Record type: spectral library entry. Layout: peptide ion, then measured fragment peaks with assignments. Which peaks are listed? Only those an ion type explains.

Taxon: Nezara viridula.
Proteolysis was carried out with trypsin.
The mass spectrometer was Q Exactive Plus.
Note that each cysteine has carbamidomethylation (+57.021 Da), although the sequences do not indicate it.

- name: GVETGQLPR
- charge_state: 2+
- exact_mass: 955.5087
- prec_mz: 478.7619
[70.066, 21] [immonium P]
[72.081, 21] [immonium V]
[74.061, 3] [immonium T]
[84.045, 6] [immonium E-H2O]
[86.097, 19] [immonium L/I]
[101.071, 1] [immonium Q]
[102.055, 14] [immonium E]
[129.102, 100] [a2]
[157.097, 40] [b2]
[175.119, 7] [y1]
[186.087, 4] [internal GQ]
[203.102, 3] [internal ET-CO]
[213.086, 6] [internal ET-H2O]
[231.097, 3] [internal ET]
[255.145, 4] [y2-NH3]
[272.171, 27] [y2]
[277.158, 3] [y5-NH3++]
[286.138, 5] [b3]
[287.135, 4] [internal TGQ]
[336.195, 1] [y6++]
[385.255, 10] [y3]
[441.249, 1] [y8-H2O++]
[469.754, 4] [prec-H2O++]
[496.288, 1] [y4-NH3]
[513.317, 5] [y4]
[553.309, 3] [y5-NH3]
[570.335, 28] [y5]
[671.383, 40] [y6]
[800.425, 32] [y7]
Estimated confidence: 99%

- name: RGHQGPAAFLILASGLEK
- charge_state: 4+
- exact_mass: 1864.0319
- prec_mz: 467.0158
[129.102, 3] [y1-H2O]
[130.086, 2] [y1-NH3]
[147.113, 11] [y1]
[199.180, 38] [internal LI-CO]
[227.175, 14] [internal LI]
[240.133, 5] [internal PAA]
[243.135, 2] [internal LE]
[258.144, 14] [y2-H2O]
[268.639, 4] [b5++]
[276.157, 9] [y2]
[300.155, 3] [internal GLE]
[351.189, 4] [b3]
[352.683, 38] [b7++]
[388.201, 82] [b8++]
[446.258, 16] [y4]
[461.735, 100] [b9++]
[518.278, 39] [b10++]
[533.293, 24] [y5]
[536.268, 3] [b5]
[574.816, 4] [b11++]
[604.329, 52] [y6]
[631.365, 5] [b12++]
[699.408, 3] [y7-H2O]
[717.414, 43] [y7]
[775.396, 21] [b8]
[830.498, 4] [y8]
[922.461, 23] [b9]
[1035.550, 11] [b10]
Estimated confidence: 99%

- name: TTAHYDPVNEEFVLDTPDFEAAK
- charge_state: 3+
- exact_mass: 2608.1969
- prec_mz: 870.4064
[197.128, 15] [internal PV]
[216.098, 33] [internal NE-CO]
[219.148, 10] [internal FV-CO]
[226.082, 9] [internal NE-H2O]
[244.093, 19] [internal NE]
[247.143, 8] [internal FV]
[259.092, 13] [internal EE]
[289.186, 15] [y3]
[373.135, 20] [internal NEE]
[411.196, 8] [b4]
[418.228, 10] [y4]
[489.197, 8] [internal PDFE]
[500.227, 12] [b9++]
[564.751, 38] [b10++]
[569.254, 9] [internal PVNEE]
[574.261, 12] [b5]
[620.759, 14] [b11-NH3++]
[629.272, 44] [b11++]
[689.287, 44] [b6]
[702.807, 25] [b12++]
[752.341, 8] [b13++]
[777.377, 79] [y7]
[878.424, 53] [y8]
[885.409, 56] [b8]
[975.444, 22] [y9-H2O]
[976.429, 11] [y9-NH3]
[993.450, 100] [y9]
[999.449, 28] [b9]
[1088.522, 22] [y10-H2O]
[1106.535, 99] [y10]
[1128.495, 23] [b10]
[1205.601, 30] [y11]
[1257.526, 74] [b11]
[1352.671, 13] [y12]
[1404.606, 35] [b12]
[1503.672, 19] [b13]
Estimated confidence: 99%